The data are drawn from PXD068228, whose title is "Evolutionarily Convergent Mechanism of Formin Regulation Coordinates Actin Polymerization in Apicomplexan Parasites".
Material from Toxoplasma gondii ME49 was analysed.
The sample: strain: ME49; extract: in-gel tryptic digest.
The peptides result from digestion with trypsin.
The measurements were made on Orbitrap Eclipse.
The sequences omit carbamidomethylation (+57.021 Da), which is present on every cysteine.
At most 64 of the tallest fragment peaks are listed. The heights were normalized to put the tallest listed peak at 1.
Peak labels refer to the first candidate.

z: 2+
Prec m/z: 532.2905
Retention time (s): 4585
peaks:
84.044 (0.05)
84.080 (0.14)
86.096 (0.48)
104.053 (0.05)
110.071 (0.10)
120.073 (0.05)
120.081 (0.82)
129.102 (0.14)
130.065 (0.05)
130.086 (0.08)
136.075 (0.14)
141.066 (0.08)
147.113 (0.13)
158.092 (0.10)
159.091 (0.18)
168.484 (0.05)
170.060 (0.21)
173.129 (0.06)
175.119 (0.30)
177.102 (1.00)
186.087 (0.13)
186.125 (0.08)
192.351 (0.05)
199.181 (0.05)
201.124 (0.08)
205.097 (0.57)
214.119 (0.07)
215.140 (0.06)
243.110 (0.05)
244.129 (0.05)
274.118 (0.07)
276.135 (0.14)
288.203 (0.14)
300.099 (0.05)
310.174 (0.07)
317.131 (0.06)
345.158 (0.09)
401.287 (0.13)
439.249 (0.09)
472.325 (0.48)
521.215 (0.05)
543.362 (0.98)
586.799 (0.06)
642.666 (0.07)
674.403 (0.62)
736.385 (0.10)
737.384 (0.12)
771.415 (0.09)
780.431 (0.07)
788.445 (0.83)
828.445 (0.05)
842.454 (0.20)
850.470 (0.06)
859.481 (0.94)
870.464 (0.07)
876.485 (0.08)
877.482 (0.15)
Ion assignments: {"175.119": "y1+ +R", "288.203": "y2+ +I", "401.287": "y3+ +L", "472.325": "y4+ +A", "543.362": "y5+ +A", "674.403": "y6+ +M", "788.445": "y7+ +N", "859.481": "y8+ +A", "205.097": "b2+ +GF", "276.135": "b3+ +A", "521.215": "b5+ +NM", "158.092": "y1-NH3+", "771.415": "y7-NH3+", "842.454": "y8-NH3+", "177.102": "a2+", "186.087": "internal-AN", "86.096": "L/I immonium", "104.053": "M immonium", "120.081": "F immonium"}
Leading candidate: GFANMAALIR 0.99
Molecular formula: C47H78N14O12S; Calculated monoisotopic mass: 1062.5644 Da; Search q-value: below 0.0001; Source protein: Kinesin heavy chain, putative (TGME49_273560, A0A125YU28); Protein positions: 1626-1635; Protein's organism: Toxoplasma gondii; Residues the ladder does not order: G1-F2